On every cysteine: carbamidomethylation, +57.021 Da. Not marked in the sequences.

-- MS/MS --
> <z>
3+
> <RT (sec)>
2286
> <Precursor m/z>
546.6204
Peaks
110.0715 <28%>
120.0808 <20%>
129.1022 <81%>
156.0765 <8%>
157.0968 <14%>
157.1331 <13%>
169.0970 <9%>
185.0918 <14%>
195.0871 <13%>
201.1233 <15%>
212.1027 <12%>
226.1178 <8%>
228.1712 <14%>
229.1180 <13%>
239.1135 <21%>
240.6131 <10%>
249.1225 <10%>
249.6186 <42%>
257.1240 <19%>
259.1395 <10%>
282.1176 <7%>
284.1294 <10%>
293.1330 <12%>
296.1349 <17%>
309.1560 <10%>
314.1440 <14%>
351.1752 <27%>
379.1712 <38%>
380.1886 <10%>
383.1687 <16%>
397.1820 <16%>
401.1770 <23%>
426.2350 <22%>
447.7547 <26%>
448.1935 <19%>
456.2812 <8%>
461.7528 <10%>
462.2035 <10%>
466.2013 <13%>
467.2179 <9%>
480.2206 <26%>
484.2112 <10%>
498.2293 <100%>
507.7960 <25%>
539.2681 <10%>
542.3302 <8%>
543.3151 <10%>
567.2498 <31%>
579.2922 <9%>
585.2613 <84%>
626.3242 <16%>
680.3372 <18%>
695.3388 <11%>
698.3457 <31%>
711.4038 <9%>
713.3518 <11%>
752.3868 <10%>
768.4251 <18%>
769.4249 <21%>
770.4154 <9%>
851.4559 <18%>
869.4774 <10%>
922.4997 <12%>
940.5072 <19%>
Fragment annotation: y2 (257.1240) | y3 (314.1440) | y4 (401.1770) | y5 (498.2293) | y5^2 (249.6186) | y6 (585.2613) | y6^2 (293.1330) | y7 (698.3457) | b2 (228.1712) | b4 (456.2812) | b5 (543.3151) | b7 (711.4038) | b8 (768.4251) | b9 (869.4774) | b10 (940.5072) | y2-H2O (239.1135) | y3-H2O (296.1349) | y4-H2O (383.1687) | y5-H2O (480.2206) | y5-H2O^2 (240.6131) | y6-H2O (567.2498) | y6-H2O^2 (284.1294) | y7-H2O (680.3372) | y12-H2O^2 (539.2681) | b9-H2O (851.4559) | b9-H2O^2 (426.2350) | b10-H2O (922.4997) | b10-H2O^2 (461.7528) | internal SP-CO (157.0968) | internal PA (169.0970) | internal SP (185.0918) | internal GH (195.0871) | internal LS (201.1233) | internal PAG (226.1178) | internal LD (229.1180) | internal SGH (282.1176) | internal PSGH (379.1712) | imm. H (110.0715)
Top hit: VKLDSPAGTALSPSGHT
Match probability: 0.98
Elemental formula: C70H116N20O25 | Error: -1.6 ppm | Bonds covered: 12 of 16 | Source protein: Pyrroline-5-carboxylate reductase 1, mitochondrial (PYCR1, P32322) | Residues whose order the peaks leave open: V1-K2, L3-D4, P6-A7, H16-T17

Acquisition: Species: Homo sapiens. The fragmentation method was HCD.